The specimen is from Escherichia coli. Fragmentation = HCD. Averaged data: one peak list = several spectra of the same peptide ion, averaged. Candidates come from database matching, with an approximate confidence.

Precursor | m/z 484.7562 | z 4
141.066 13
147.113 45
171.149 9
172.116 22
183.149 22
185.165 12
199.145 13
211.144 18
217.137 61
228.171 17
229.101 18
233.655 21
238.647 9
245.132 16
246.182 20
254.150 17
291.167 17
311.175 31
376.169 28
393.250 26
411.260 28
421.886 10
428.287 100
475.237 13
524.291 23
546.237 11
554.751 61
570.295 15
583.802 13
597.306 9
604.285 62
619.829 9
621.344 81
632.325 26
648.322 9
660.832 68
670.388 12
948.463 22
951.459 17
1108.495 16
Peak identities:
- y1, 147.113
- int(VV-CO), 171.149
- int(VV), 199.145
- b2-NH3, 211.144
- b2, 228.171
- int(PM), 229.101
- y2, 246.182
- y5(2+), 311.175
- int(PMF), 376.169
- y3, 393.250
- y11(3+), 421.886
- int(PMFV), 475.237
- y4, 524.291
- y10(2+), 583.802
- b16(3+), 597.306
- y5, 621.344
- y11(2+), 632.325
- y12(2+), 660.832
- y8, 951.459
Peptide: KVVM(cam)TGPSKDNTPMFVK (0.90)
Formula: C85H142N22O25S2; Calculated mass: 1934.9958 Da; Matched intensity: 47%; Bonds covered: 10 of 16; Residues whose order the peaks leave open: K1-V2, V3-T5, S8-K9, D10-T12